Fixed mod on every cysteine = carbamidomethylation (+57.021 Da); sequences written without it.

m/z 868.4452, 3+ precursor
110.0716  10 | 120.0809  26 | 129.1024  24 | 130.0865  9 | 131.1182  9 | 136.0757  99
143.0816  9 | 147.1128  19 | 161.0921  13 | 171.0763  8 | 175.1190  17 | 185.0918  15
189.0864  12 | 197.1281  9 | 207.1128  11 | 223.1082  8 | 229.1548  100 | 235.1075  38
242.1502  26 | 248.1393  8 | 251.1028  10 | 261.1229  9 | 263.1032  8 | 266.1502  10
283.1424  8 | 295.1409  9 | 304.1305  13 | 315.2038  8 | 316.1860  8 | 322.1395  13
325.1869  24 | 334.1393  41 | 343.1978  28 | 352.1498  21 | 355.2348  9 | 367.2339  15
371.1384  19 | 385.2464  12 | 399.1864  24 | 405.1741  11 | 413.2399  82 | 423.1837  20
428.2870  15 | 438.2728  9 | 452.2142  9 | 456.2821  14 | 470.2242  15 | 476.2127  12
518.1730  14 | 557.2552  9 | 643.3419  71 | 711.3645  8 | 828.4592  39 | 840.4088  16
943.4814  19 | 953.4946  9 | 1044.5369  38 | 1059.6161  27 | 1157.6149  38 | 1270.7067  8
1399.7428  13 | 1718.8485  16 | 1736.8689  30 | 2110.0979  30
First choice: TSYAAPSVDALQEILTN(+0.98)GKPGDNLK
Match confidence: firm
Theoretical neutral mass: 2602.3126 Da | Precursor error: +0.4 ppm | Backbone bonds with an ion: 12 of 24 | Observed mass: 2602.314 Da | Stretches of unproven order: T1-S2, P6-Q12, G18-K19, P20-L24
Matched peaks: {"y1-H2O": 129.1024, "y1-NH3": 130.0865, "imm Y": 136.0757, "y1": 147.1128, "a2": 161.0921, "b2-H2O": 171.0763, "b2": 189.0864, "SYA-H2O internal": 304.1305, "SYA internal": 322.1395, "b3-H2O": 334.1393, "b3": 352.1498, "PSVD internal": 399.1864, "b4-H2O": 405.1741, "b4": 423.1837, "PSVDA internal": 470.2242, "b5-H2O": 476.2127, "y6": 643.3419, "y8": 828.4592, "y9": 943.4814, "y10": 1044.5369, "y11": 1157.6149, "y12": 1270.7067, "y13": 1399.7428, "y20": 2110.0979}

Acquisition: Organisms in this study: Spodoptera frugiperda and Trichoplusia ni. The sample: strain: Sf21; material: cells; extract: tryptic peptides, high pH reversed-phase prefractionated; method: MaxQuant Andromeda peak list, HCD FTMS. Protein digestion was performed with trypsin. Fragments with a clear isotope pattern were recalculated as singly charged ions.